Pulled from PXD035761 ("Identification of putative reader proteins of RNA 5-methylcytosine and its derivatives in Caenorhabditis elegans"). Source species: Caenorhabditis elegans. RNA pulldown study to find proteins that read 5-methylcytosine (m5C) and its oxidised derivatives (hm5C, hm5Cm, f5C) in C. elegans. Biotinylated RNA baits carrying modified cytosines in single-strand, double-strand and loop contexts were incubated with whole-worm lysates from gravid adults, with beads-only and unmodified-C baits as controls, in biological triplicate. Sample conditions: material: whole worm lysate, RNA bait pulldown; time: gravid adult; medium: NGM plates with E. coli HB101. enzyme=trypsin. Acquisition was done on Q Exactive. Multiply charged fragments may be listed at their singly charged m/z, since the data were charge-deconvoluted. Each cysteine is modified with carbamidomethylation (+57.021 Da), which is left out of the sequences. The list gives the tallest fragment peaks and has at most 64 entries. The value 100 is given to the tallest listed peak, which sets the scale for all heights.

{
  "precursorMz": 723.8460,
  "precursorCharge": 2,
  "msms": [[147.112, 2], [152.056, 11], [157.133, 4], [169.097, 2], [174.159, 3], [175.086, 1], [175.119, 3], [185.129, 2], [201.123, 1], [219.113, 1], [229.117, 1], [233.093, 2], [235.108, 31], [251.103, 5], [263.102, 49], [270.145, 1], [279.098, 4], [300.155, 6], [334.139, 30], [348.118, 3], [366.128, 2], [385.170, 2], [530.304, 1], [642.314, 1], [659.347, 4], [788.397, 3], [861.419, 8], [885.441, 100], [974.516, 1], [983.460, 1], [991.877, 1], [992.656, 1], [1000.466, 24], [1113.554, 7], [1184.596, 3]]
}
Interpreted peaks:
  885.441 y7
  263.102 b2
  235.108 a2
  334.139 b3
  1000.466 y8
  1113.554 y9
  300.155 int(ALD)
  157.133 int(AL-28)
  659.347 y5
  1184.596 y10
  175.119 y1
  185.129 int(AL)
  642.314 y5-17
  219.113 int(FA)
  201.123 int(LD-28)
  229.117 int(LD)
  530.304 y4
Peptide call: DFALDPEEQNLR (prob. 0.99)
Monoisotopic mass: 1445.6787 Da
Intensity explained: 83%
Bond coverage: 7 of 11
From protein: CCR4-NOT transcription complex subunit let-711 (let-711, Q20937)
Species: Caenorhabditis elegans
Residues the ladder does not order: D1-F2, P6-E7, Q9-L11